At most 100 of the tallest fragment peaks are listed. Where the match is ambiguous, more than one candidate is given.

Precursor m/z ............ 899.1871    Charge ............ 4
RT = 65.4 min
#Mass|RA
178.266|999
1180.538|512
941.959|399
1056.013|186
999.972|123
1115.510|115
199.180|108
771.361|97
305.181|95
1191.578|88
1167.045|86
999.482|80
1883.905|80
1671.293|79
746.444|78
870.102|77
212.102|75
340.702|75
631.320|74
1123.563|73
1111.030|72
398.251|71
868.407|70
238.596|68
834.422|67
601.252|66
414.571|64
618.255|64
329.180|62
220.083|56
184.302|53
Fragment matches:
y3	305.181
int TNL	329.180
b5	601.252
int PNFGSK	631.320
y7	746.444
b7	771.361
y17 2+	941.959
y18 2+	999.482
y19 2+	1056.013
y20-H2O 2+	1111.030
y10	1123.563
Best candidate: NQKDDVAQTNLQQIDPNFGSKEDFDSLLQSAK
Est. probability: 90%
Calculated mass: 3592.7281 Da
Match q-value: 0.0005
From protein: Amino acid transporter heavy chain SLC3A2 (SLC3A2, A0A2I3N0V4)
Residues: 237-268

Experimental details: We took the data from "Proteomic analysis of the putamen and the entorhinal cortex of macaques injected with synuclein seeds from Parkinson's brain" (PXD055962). Conditions of this sample: organism: Papio (baboon). The proteins had been digested by trypsin. Fragmentation was carried out by HCD, with Orbitrap Fusion Lumos as the instrument.